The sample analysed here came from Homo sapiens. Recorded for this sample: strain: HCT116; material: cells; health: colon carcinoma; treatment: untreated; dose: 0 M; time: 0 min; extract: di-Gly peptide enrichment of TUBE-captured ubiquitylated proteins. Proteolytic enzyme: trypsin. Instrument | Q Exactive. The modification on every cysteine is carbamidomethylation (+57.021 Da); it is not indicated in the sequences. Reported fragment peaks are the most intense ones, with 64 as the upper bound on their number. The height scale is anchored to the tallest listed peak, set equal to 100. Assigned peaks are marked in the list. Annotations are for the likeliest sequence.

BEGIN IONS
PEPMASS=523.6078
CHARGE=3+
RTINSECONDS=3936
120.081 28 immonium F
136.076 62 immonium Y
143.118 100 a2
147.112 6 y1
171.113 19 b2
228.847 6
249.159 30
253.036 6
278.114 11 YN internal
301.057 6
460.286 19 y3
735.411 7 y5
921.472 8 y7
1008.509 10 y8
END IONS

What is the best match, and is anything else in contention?
GIIYNSGEFQK(+114.04)AK (confidence 0.98)

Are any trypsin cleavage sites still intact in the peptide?
The peptide contains none.